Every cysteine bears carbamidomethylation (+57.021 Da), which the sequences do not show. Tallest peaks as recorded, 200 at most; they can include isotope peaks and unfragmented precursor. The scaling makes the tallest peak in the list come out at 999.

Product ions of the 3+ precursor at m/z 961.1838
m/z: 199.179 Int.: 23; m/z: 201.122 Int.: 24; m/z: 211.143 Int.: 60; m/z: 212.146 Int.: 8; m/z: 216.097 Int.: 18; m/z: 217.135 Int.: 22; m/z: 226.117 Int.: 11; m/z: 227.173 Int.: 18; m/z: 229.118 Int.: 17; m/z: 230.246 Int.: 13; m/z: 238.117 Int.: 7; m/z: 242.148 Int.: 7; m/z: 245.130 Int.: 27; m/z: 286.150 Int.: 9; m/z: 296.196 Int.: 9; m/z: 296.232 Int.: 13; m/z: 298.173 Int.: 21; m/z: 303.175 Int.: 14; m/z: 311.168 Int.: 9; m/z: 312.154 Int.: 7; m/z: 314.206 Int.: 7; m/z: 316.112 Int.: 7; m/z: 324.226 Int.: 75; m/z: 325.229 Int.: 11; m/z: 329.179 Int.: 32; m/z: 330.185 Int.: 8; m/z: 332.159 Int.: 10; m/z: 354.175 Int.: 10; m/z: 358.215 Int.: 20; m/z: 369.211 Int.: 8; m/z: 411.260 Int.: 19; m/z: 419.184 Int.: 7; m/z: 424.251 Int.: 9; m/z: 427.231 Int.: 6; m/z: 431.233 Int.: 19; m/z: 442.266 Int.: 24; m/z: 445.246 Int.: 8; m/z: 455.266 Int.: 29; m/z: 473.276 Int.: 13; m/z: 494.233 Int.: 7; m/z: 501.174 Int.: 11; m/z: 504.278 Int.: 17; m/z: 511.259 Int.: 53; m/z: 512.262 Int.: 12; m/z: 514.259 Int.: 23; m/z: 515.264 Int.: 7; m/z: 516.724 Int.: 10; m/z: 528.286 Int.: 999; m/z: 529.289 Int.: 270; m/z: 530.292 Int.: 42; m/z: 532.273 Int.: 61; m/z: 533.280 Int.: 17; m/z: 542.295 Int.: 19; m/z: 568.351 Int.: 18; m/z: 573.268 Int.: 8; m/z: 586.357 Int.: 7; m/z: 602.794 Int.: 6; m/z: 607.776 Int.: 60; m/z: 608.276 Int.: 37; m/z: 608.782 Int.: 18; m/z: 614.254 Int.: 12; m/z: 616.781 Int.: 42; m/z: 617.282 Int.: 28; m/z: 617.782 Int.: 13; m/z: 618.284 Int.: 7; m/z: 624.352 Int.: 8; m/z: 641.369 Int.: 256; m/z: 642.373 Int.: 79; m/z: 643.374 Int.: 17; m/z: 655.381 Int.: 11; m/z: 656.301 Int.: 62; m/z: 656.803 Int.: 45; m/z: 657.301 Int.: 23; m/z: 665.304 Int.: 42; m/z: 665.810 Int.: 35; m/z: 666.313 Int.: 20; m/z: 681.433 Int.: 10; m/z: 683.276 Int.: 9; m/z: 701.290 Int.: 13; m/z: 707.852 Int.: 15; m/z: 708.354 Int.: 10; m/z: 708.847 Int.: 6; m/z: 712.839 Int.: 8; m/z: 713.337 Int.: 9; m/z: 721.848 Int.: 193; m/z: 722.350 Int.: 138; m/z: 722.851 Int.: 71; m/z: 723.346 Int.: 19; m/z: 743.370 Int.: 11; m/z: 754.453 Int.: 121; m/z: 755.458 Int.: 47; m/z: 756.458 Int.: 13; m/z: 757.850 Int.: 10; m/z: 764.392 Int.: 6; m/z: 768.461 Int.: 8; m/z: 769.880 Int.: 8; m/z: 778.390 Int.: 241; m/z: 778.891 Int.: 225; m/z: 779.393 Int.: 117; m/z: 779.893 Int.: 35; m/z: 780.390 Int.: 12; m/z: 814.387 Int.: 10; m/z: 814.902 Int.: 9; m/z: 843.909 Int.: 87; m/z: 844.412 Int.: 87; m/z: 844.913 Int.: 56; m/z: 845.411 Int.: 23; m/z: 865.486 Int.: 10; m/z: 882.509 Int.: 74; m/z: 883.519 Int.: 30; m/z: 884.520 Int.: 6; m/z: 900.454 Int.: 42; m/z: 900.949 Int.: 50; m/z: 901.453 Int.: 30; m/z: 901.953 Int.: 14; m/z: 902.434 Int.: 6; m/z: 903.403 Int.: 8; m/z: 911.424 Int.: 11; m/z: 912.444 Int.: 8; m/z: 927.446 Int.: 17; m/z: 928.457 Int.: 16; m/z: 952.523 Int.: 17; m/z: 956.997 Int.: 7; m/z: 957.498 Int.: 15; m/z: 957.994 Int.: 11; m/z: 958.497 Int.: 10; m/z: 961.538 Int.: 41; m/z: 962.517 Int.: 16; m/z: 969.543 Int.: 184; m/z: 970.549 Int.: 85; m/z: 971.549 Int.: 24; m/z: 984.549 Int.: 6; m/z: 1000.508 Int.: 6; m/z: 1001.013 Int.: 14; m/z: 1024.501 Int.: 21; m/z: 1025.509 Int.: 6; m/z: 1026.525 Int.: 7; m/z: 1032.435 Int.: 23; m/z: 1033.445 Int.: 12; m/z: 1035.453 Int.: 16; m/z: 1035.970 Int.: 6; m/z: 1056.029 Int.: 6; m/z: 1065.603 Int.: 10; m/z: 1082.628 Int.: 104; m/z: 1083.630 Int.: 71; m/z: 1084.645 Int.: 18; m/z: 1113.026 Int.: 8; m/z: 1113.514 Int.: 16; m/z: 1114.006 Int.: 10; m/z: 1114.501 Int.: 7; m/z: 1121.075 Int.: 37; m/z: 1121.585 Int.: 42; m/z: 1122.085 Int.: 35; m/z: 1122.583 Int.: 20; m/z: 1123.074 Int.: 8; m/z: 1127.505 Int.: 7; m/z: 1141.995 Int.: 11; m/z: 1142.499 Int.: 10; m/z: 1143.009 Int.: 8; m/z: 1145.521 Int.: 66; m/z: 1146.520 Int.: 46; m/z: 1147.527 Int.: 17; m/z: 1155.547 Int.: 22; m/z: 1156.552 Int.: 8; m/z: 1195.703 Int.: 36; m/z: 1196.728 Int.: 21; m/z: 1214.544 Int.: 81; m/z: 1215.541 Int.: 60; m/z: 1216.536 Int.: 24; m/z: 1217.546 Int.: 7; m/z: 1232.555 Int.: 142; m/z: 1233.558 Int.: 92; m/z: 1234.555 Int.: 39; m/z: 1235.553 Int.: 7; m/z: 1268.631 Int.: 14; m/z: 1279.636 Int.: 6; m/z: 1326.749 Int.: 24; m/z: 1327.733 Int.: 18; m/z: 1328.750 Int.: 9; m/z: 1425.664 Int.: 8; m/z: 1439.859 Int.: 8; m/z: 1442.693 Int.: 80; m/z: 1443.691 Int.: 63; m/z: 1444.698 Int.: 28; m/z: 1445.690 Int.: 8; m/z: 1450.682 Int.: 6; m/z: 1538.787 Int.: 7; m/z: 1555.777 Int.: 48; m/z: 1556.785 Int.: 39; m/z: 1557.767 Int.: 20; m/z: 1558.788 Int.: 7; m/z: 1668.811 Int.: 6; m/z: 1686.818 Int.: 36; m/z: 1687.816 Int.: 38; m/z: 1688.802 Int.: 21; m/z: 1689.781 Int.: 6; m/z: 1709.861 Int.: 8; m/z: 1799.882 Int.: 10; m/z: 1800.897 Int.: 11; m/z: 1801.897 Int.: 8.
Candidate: YPASLPNCELSPLLMILSQLLPQQR (confidence 90%); PYASLPNCELSPLLMILSQLLPQQR (confidence 5%)
Modified residues: only the fixed ones
Formula: C129H213N33O37S2
Mass error: +1.9 ppm
Intensity explained: 62%
Taxon: Homo sapiens
Measured neutral mass: 2880.530 Da
Order taken from the database: Y1-A3, S4-L5, P6-N7, P12-L13, Q24-R25
Fragment ions, assuming the first:
528.29	y4
529.29	y4 iso1
641.37	y5
969.54	y8
1232.56	b11
754.45	y6
1082.63	y9
1233.56	b11 iso1
970.55	y8 iso1
1214.54	b11-18
1442.69	b13
642.37	y5 iso1
324.23	int. PLL
882.51	y7
1083.63	y9 iso1
1145.52	b10
1443.69	b13 iso1
532.27	b5
1215.54	b11-18 iso1
211.14	int. LP
511.26	y4-17
1555.78	b14
755.46	y6 iso1
1146.52	b10 iso1
530.29	y4 iso2
1556.79	b14 iso1
1234.56	b11 iso2
1687.82	b15 iso1
1195.70	y10
1686.82	b15
329.18	int. LSQ
883.52	y7 iso1
455.27	int. PLLM
1444.70	b13 iso2
245.13	int. LM
1326.75	y11
971.55	y8 iso2
201.12	int. SL
1216.54	b11-18 iso2
442.27	int. ILSQ
199.18	int. LL-28
514.26	b5-18
1032.44	b9
217.14	int. LM-28
298.17	int. SLP
1688.80	b15 iso2
1557.77	b14 iso2
358.22	int. LLM
411.26	int. LSPL
431.23	y3
227.17	int. LL
216.10	int. SQ
1327.73	y11 iso1
1084.65	y9 iso2
568.35	int. PLLMI
504.28	a5
643.37	y5 iso2
1147.53	b10 iso2
952.52	y8-17
533.28	b5 iso1
303.18	y2
701.29	int. PNCELS
756.46	y6 iso2
614.25	int. PNCEL
1033.45	b9 iso1
512.26	y4-17 iso1
1800.90	b16 iso1
325.23	int. PLL iso1
226.12	int. PQ
501.17	int. PNCE
743.37	b7
354.18	int. PQQ
332.16	b3
1065.60	y9-17
1799.88	b16
681.43	int. PLLMIL
865.49	y7-17
296.20	int. ILS-18
1328.75	y11 iso2
311.17	int. LSQ-18
286.15	y2-17
1801.90	b16 iso2
1425.66	b13-17
903.40	b8
330.19	int. LSQ iso1
445.25	int. MILS
1445.69	b13 iso3
369.21	int. PASL
212.15	int. LP iso1
242.15	int. QL
1235.55	b11 iso3
1127.51	b10-18
1558.79	b14 iso3
1217.55	b11-18 iso3
515.26	b5-18 iso1
314.21	int. ILS
1668.81	b15-18
1689.78	b15 iso3
884.52	y7 iso2

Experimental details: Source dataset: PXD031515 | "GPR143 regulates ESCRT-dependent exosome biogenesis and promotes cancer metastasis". Taxonomy: Homo sapiens. MS/MS acquired on Q Exactive.